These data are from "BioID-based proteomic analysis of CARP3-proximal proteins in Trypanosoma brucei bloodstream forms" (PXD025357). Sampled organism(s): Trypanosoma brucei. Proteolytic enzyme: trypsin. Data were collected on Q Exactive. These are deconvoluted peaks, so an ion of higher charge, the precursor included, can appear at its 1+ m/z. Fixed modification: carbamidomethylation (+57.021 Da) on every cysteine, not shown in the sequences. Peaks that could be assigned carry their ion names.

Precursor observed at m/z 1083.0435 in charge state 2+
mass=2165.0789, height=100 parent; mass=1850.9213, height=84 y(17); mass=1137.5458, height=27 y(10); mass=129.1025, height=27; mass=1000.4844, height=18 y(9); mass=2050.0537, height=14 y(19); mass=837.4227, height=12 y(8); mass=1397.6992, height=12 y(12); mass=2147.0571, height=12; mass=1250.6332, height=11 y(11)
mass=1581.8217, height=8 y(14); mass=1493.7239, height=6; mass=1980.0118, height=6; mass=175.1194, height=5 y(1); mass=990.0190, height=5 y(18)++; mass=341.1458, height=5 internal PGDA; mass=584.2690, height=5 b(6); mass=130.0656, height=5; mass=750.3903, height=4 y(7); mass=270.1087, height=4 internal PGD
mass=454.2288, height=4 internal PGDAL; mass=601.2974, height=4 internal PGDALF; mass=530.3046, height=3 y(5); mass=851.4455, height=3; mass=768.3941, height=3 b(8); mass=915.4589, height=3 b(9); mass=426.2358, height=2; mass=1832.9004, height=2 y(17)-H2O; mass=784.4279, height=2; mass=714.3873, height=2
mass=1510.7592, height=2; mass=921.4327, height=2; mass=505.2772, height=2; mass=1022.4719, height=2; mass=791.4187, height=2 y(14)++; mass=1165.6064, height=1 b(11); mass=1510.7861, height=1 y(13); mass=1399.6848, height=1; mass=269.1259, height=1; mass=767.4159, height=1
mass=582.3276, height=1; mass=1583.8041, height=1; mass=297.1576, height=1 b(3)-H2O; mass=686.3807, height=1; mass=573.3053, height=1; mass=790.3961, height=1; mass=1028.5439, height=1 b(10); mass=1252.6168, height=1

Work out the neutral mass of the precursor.
Applying (m/z − 1.00728) × 2 yields 2164.072 Da.

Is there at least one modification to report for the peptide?
The answer is no.

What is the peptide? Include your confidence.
{"DAKPGDALFLHYSGYGAQVR": 0.99}

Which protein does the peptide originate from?
Metacaspase (Tb11.02.0730, Q386I9), residues 154 to 173.